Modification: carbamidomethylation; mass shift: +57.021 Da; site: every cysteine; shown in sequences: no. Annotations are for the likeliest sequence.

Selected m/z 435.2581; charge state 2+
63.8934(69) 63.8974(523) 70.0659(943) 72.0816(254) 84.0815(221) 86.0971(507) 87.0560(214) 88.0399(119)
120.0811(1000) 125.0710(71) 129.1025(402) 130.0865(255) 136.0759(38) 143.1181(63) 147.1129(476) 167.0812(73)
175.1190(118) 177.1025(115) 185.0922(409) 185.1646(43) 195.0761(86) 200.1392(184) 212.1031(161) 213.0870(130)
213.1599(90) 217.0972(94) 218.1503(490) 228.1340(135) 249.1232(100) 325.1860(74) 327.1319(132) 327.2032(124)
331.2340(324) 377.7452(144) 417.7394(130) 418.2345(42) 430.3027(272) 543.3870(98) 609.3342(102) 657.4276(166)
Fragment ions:
70.0659: imm(P)
72.0816: imm(V)
84.0815: imm(K-NH3)
86.0971: imm(L/I)
87.0560: imm(N)
88.0399: a1
129.1025: y1-H2O
130.0865: y1-NH3
147.1129: y1
185.0922: a2
185.1646: int. IV-CO
195.0761: b2-H2O
200.1392: y2-H2O
212.1031: int. PN
213.0870: b2
213.1599: int. IV
218.1503: y2
228.1340: int. NI
325.1860: int. PNI
327.1319: b3
327.2032: int. NIV
331.2340: y3
377.7452: y7++
430.3027: y4
543.3870: y5
657.4276: y6
Proposed peptide: DPNIVIAK
ID confidence: 99%
Runners-up: none
PTMs: none; Residues the ladder does not order: none

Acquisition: The sample was prepared from Mus musculus. Conditions of this sample: strain: NOD; material: pancreatic islets. Proteins were proteolysed with trypsin. The spectra were recorded on timsTOF. Fragment m/z values are singly charged equivalents where a charge could be assigned, and as recorded otherwise.